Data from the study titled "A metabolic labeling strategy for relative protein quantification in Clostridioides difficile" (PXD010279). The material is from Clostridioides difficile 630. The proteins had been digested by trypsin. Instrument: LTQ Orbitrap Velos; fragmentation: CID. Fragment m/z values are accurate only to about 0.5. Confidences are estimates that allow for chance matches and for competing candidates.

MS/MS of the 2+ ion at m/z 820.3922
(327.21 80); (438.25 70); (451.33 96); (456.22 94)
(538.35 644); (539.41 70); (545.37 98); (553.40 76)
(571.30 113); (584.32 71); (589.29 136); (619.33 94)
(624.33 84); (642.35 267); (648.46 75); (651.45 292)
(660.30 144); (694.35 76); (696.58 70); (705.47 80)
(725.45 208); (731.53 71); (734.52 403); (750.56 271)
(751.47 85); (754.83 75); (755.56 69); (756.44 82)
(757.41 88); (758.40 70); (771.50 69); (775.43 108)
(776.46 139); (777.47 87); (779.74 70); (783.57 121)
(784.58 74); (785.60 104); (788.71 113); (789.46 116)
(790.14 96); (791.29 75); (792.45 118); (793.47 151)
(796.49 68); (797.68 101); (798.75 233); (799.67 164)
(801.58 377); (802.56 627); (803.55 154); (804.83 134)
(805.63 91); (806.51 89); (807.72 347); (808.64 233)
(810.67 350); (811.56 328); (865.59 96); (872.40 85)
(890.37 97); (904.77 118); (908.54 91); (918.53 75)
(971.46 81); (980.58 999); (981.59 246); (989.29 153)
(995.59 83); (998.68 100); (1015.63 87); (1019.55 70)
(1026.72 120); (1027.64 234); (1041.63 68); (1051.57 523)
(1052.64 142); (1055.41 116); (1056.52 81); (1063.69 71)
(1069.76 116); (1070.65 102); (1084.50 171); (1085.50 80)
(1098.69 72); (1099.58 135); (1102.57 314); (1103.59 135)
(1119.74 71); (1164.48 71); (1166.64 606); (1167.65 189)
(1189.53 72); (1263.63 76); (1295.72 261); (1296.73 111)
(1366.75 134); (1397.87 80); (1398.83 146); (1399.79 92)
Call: TATAEDAN[Deamidated]DVISYIR
Confidence in the match: high, 99%
Formula: C69H110N18O28
Theoretical neutral mass: 1638.7737 Da
Mass error: -2.3 ppm
Bond coverage: 11 of 14
From protein: Triosephosphate isomerase (tpi, Q181T6)
Position in protein: 176-190
Observed mass: 1638.770 Da
Order taken from the database: T1-A2, Y13-R15
Interpreted peaks: 451.33: y3, 538.35: y4, 651.45: y5, 750.56: y6, 865.59: y7, 980.58: y8, 1051.57: y9, 1166.64: y10, 1295.72: y11, 648.46: y11++, 1366.75: y12, 734.52: y13++, 589.29: b6, 660.30: b7, 775.43: b8, 890.37: b9, 1102.57: b11, 1189.53: b12, 327.21: b4-H2O, 456.22: b5-H2O, 571.30: b6-H2O, 642.35: b7-H2O, 757.41: b8-H2O, 872.40: b9-H2O, 971.46: b10-H2O, 1084.50: b11-H2O, 539.41: y4 M+1, 751.47: y6 M+1, 981.59: y8 M+1, 1052.64: y9 M+1, 1103.59: b11 M+1, 1167.65: y10 M+1, 1296.73: y11 M+1